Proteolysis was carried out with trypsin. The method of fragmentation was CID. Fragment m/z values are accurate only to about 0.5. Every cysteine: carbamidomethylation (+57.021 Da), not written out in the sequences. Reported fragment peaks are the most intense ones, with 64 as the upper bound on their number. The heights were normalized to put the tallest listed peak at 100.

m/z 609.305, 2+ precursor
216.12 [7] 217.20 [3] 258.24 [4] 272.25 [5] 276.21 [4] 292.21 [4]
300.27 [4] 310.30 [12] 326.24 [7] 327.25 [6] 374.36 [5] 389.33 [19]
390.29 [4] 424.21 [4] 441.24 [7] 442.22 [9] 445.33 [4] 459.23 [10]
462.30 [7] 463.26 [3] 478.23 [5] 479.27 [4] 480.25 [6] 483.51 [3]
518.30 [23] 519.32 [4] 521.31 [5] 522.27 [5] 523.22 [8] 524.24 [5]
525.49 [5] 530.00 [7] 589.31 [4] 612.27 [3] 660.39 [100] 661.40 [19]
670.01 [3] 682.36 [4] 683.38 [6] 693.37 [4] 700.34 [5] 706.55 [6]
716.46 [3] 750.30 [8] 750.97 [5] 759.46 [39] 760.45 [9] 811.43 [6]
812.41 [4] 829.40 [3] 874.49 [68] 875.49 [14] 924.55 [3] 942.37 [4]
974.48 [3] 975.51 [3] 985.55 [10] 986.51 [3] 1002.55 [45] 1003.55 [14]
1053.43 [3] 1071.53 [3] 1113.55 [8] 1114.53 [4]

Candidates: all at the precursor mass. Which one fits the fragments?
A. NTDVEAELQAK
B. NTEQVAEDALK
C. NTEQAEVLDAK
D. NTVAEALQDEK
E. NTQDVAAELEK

Option: E; peptide: NTQDVAAELEK. Count the b and y ions that match: 5 for A, 3 for B, 3 for C, 6 for D and 14 for E.

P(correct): 0.99
Ions assigned: b2 216.12, y2-H2O 258.24, y2 276.21, b3-H2O 326.24, y3 389.33, y3 isotope 390.29, b4-H2O 441.24, b4-NH3 442.22, b4 459.23, y4 518.30, y4 isotope 519.32, y5 589.31, b6-NH3 612.27, y6 660.39, y6 isotope 661.40, b7-H2O 682.36, b7-NH3 683.38, b7 700.34, y7 759.46, y7 isotope 760.45, b8-H2O 811.43, b8 829.40, y8 874.49, y8 isotope 875.49, b9-H2O 924.55, y9-NH3 985.55, y9-NH3 isotope 986.51, y9 1002.55, y9 isotope 1003.55, b10-H2O 1053.43, b10 1071.53